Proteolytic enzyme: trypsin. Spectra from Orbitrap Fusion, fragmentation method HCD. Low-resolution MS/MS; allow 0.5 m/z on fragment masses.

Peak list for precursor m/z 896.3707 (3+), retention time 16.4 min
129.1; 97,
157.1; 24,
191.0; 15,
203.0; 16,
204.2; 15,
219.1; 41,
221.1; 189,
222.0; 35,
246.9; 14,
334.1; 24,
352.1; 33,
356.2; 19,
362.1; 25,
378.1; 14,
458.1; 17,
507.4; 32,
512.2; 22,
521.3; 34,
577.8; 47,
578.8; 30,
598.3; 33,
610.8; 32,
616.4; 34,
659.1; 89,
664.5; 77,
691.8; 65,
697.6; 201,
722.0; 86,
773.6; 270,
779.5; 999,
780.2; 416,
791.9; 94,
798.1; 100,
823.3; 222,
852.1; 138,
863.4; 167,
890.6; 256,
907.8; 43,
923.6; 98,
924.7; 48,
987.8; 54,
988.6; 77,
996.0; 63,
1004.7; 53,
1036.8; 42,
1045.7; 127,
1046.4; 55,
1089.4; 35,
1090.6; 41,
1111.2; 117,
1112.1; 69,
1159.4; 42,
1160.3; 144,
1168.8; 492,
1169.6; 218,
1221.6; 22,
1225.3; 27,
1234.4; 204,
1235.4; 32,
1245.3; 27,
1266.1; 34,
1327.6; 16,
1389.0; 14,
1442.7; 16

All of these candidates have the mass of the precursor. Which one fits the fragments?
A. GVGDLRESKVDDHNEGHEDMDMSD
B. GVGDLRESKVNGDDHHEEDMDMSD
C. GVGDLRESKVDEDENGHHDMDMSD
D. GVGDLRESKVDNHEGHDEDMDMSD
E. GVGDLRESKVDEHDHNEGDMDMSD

It is B, GVGDLRESKVNGDDHHEEDMDMSD. In terms of matched b and y ions, the counts are 15 for A, 19 for B, 13 for C, 14 for D and 13 for E.

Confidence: firm
Fragment matches:
| m/z | ion |
|---|---|
| 779.5 | b21(3+) |
| 1168.8 | b21(2+) |
| 890.6 | precursor-H2O(3+) |
| 823.3 | b22(3+) |
| 1234.4 | b22(2+) |
| 697.6 | b19(3+) or y18(3+) |
| 221.1 | y2 |
| 1160.3 | b21-NH3(2+) |
| 852.1 | b23(3+) |
| 1045.7 | b19(2+) or y18(2+) |
| 1111.2 | b20(2+) |
| 923.6 | b17(2+) |
| 129.1 | a2 |
| 659.1 | b18(3+) |
| 722.0 | b14(2+) |
| 664.5 | b13(2+) |
| 987.8 | b18(2+) |
| 1266.1 | y22(2+) |
| 352.1 | y3 |
| 1245.3 | y10 |
| 157.1 | b2 |
| 334.1 | y3-H2O |
| 1327.6 | b13 |
| 1442.7 | b14 |